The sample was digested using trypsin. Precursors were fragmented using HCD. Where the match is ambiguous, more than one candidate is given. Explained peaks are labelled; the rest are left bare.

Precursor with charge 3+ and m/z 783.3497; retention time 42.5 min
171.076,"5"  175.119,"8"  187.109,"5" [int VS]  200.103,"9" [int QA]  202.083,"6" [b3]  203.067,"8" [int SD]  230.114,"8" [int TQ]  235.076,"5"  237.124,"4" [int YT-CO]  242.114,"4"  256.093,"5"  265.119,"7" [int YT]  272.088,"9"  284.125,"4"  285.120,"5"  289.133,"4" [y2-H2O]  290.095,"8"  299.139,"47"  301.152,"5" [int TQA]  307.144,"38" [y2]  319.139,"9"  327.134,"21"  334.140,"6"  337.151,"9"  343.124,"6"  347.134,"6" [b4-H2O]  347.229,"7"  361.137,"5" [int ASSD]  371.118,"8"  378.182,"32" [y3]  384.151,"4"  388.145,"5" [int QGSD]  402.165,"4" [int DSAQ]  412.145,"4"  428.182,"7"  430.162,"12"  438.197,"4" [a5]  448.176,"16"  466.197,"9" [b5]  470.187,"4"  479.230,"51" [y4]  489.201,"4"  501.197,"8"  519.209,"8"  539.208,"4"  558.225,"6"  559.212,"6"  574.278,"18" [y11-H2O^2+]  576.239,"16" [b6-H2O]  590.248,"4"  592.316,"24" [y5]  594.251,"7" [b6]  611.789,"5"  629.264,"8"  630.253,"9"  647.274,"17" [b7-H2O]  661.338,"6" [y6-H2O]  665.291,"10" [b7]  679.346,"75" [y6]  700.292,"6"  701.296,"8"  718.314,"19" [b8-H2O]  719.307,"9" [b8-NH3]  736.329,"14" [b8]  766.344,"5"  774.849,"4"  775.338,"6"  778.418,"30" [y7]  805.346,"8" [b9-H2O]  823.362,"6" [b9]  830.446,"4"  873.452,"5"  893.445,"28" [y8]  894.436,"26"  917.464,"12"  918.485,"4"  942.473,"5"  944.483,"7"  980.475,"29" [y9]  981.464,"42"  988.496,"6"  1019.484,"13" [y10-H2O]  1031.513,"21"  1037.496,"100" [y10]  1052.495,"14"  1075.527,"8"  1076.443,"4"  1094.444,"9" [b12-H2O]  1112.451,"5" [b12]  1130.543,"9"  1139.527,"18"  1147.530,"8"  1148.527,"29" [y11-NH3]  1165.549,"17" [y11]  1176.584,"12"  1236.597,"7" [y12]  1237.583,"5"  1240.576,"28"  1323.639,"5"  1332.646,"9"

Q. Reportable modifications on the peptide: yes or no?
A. Yes, list carbamidomethylation on C23.

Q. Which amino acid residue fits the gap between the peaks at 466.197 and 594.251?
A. The interval measures 128.054 and matches glutamine (Q), residue mass 128.059.

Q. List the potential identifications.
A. {"GGSYTQAASSDSAQGSDVSLTAC[Carbamidomethyl]K": 0.99}

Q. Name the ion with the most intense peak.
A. That's y10 at m/z 1037.496, in other words the last 10 residues (GSDVSLTACK), charge 1+.

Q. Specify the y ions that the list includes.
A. y2, y3, y4, y5, y6, y7, y8, y9, y10, y11 and y12.

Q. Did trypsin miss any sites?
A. No missed cleavages.

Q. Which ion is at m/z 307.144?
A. At m/z 307.144 the ion is y2, which denotes the last 2 residues (CK), charge 1+.